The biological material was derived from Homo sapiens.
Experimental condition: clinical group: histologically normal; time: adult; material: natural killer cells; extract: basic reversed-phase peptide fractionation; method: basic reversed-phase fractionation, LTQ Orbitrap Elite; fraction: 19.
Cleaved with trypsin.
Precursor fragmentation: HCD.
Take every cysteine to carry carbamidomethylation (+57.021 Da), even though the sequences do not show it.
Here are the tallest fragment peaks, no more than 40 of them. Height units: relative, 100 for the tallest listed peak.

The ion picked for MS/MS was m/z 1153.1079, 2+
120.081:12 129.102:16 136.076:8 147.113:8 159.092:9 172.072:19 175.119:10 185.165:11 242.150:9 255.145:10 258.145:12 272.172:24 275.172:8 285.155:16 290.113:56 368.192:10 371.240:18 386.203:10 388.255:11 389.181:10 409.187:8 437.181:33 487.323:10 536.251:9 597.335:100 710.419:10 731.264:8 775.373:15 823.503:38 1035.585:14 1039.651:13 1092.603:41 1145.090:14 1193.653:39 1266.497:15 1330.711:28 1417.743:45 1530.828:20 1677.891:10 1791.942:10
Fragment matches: 175.119 is y1 | 272.172 is y2 | 371.240 is y3 | 597.335 is y5 | 710.419 is y6 | 823.503 is y7 | 1035.585 is y9 | 1092.603 is y10 | 1193.653 is y11 | 1330.711 is y12 | 1417.743 is y13 | 1530.828 is y14 | 1677.891 is y15 | 1791.942 is y16 | 172.072 is b1 | 285.155 is b2 | 386.203 is b3 | 775.373 is b6 | 255.145 is y2-NH3 | 368.192 is b3-H2O | 120.081 is Imm-F
Top candidate: [+43.0058]-QLTQNFLSHTGPDLIPEVPR
Confidence: high, 99%
Chemical formula: C102H161N29O32
Calculated monoisotopic mass: 2304.1862 Da
Precursor mass error: +6.5 ppm
Share of listed intensity explained: 65%
Bond coverage: 17 of 19
Species: Homo sapiens
Precursor neutral mass: 2304.201 Da